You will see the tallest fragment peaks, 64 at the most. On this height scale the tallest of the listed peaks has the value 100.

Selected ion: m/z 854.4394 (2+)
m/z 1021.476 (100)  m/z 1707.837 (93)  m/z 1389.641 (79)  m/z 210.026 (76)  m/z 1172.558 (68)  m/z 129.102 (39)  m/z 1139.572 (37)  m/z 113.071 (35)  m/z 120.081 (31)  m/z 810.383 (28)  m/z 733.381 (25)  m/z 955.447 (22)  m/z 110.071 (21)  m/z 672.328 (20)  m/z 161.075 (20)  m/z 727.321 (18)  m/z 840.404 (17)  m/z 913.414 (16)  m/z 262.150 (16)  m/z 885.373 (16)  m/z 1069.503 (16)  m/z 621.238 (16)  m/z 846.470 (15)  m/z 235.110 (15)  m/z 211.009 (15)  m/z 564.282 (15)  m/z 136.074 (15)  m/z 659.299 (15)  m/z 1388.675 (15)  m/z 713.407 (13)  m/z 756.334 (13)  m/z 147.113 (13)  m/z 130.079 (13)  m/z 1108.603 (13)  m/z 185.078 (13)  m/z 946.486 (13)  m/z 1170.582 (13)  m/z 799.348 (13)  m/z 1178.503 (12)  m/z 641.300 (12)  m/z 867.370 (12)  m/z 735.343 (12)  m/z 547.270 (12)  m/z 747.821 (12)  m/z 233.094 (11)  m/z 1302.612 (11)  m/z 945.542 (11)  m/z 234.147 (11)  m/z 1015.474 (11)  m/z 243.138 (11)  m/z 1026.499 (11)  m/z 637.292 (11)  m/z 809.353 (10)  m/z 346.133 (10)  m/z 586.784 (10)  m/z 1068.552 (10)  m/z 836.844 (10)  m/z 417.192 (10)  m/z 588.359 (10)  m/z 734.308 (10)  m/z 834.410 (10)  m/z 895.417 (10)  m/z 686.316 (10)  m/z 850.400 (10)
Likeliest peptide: EILDEYVIGQDSAKK - strong, 90%
PTMs: none; Chemical formula: C75H122N18O27; Calculated mass: 1706.8727 Da; Matched intensity: 11%; Stretches of unproven order: E1-I2, L3-E5, G9-K14
Marked peaks:
147.113,y1
733.381,y7
846.470,y8
945.542,y9
1108.603,y10
243.138,b2
129.102,y1-H2O
136.074,immonium Y

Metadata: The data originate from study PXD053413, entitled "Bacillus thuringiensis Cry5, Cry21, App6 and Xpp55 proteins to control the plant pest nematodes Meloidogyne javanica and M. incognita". The sample comes from Bacillus thuringiensis. Cleavage enzyme: trypsin. The spectra were recorded on TripleTOF 6600.